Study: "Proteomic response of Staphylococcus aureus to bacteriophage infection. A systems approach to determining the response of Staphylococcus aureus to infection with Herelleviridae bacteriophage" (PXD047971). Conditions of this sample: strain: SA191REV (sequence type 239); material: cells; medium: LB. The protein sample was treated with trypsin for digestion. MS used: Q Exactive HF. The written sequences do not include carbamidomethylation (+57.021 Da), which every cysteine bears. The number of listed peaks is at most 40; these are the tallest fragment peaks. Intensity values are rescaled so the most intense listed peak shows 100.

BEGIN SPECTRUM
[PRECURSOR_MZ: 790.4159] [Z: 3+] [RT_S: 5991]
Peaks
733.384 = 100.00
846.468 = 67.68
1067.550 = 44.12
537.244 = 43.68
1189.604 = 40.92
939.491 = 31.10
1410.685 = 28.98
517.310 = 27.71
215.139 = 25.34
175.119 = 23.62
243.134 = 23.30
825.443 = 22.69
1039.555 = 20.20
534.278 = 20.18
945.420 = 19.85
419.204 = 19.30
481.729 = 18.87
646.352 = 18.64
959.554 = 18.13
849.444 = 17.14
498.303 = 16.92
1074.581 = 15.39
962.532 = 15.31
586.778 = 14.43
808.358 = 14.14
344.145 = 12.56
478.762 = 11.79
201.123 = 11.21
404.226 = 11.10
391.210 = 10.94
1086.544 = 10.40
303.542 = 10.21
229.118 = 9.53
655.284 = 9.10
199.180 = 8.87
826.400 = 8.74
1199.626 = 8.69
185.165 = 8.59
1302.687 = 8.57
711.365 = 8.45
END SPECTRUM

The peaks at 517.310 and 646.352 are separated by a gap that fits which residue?
With a residue mass of 129.043, glutamate (E) matches the gap of 129.042.

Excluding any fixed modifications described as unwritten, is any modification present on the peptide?
The answer is no.

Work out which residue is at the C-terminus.
That is arginine (R).

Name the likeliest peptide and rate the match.
IEVRPTENQIDDLLSEIQTR
Assignment confidence: secure, 99%
Competing matches: -

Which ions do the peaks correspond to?
175.119: y1, 201.123: int LS, 215.139: a2, 229.118: int EV, 243.134: b2, 344.145: int IDD, 404.226: y3, 498.303: b4, 517.310: y4, 534.278: b9²⁺, 646.352: y5, 733.384: y6, 825.443: b7, 846.468: y7, 939.491: b8, 959.554: y8, 1039.555: a9, 1067.550: b9, 1074.581: y9, 1189.604: y10, 1302.687: y11, 1410.685: b12

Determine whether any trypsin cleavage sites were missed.
It has none.

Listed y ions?
y1, y3, y4, y5, y6, y7, y8, y9, y10 and y11.

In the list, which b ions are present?
b2, b4, b7, b8, b9 and b12.

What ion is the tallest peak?
Identity of m/z 733.384: y6 - the last 6 residues (SEIQTR), charge 1+.